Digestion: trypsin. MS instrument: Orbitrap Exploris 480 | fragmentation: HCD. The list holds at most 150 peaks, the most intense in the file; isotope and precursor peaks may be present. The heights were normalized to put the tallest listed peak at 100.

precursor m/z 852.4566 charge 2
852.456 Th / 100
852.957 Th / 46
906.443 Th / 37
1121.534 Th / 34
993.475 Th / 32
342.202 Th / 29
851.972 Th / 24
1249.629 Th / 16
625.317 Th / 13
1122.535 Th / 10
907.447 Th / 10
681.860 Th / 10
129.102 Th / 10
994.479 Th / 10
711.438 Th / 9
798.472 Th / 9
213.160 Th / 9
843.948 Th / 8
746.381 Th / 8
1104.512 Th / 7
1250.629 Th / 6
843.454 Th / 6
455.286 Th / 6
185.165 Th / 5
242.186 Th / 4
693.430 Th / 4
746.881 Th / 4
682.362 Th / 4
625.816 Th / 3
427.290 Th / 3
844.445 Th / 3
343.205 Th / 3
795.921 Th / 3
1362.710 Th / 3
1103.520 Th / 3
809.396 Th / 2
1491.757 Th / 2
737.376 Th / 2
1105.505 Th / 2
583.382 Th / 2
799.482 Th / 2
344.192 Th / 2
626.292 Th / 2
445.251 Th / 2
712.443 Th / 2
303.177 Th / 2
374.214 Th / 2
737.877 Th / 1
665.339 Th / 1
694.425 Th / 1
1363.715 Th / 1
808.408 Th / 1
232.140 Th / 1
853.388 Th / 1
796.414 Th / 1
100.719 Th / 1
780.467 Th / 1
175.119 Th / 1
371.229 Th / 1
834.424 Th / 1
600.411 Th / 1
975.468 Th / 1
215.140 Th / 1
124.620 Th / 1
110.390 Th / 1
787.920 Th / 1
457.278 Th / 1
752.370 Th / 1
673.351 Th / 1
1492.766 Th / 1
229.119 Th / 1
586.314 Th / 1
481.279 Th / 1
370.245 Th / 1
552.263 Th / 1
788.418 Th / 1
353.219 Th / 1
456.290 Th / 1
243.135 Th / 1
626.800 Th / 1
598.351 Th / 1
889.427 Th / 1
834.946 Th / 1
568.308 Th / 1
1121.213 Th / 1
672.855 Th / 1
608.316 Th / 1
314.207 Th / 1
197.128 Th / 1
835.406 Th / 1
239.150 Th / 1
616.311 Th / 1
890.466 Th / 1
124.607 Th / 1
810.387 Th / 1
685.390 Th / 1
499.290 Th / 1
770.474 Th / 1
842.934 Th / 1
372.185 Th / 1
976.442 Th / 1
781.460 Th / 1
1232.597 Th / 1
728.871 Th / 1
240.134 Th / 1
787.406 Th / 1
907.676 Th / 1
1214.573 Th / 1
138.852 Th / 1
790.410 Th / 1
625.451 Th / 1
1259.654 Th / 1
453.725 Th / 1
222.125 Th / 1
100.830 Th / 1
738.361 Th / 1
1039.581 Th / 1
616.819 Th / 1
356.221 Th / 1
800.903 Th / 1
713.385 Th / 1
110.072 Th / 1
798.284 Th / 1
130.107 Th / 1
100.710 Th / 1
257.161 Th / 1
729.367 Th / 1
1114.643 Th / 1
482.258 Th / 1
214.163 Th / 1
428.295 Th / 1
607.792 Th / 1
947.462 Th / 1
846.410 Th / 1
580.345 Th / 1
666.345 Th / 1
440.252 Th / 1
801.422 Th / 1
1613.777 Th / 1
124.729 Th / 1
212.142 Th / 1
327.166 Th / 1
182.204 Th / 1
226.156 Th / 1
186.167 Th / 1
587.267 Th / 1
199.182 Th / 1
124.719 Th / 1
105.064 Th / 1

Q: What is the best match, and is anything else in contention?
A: IVEIKQSPGSGYAAAGR
Match confidence: 0.99

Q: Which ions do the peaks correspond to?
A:
* 175.12 = y1
* 185.17 = a2
* 186.17 = a2 iso1
* 213.16 = b2
* 214.16 = b2 iso1
* 215.14 = internal EI-CO
* 229.12 = internal VE
* 232.14 = y2
* 242.19 = internal IK
* 243.14 = internal EI
* 257.16 = internal KQ
* 303.18 = y3
* 314.21 = a3
* 342.20 = b3
* 343.21 = b3 iso1
* 344.19 = internal KQS
* 353.22 = internal EIK-H2O
* 370.25 = internal IKQ
* 371.23 = internal EIK
* 374.21 = y4
* 427.29 = a4
* 428.30 = a4 iso1
* 445.25 = y5
* 453.73 = y10++
* 455.29 = b4
* 456.29 = b4 iso1
* 457.28 = internal IKQS
* 499.29 = internal EIKQ
* 552.26 = y12-H2O++
* 583.38 = b5
* 608.32 = y6
* 616.31 = y13-H2O++
* 616.82 = y13-H2O++ iso1
* 625.32 = y13++
* 625.82 = y13++ iso1
* 665.34 = y7
* 666.35 = y7 iso1
* 672.86 = y14-H2O++
* 673.35 = y14-NH3++
* 681.86 = y14++
* 682.36 = y14++ iso1
* 693.43 = b6-H2O
* 711.44 = b6
* 712.44 = b6 iso1
* 737.38 = y15-H2O++
* 737.88 = y15-H2O++ iso1
* 746.38 = y15++
* 746.88 = y15++ iso1
* 752.37 = y8
* 770.47 = a7
* 780.47 = b7-H2O
* 787.41 = y16-NH3++
* 795.92 = y16++
* 798.47 = b7
* 799.48 = b7 iso1
* 809.40 = y9
* 843.45 = parent-H2O++
* 843.95 = parent-NH3++
* 844.45 = parent-NH3++ iso1
* 852.46 = parent++
* 852.96 = parent++ iso1
* 906.44 = y10
* 907.45 = y10 iso1
* 975.47 = y11-H2O
* 976.44 = y11-NH3
* 993.48 = y11
* 994.48 = y11 iso1
* 1039.58 = b10
* 1103.52 = y12-H2O
* 1104.51 = y12-NH3
* 1121.53 = y12
* 1122.54 = y12 iso1
* 1232.60 = y13-NH3
* 1249.63 = y13
* 1250.63 = y13 iso1
* 1259.65 = b12
* 1362.71 = y14
* 1363.72 = y14 iso1
* 1491.76 = y15
* 1492.77 = y15 iso1

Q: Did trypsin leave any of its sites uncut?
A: The count is 1, after K5.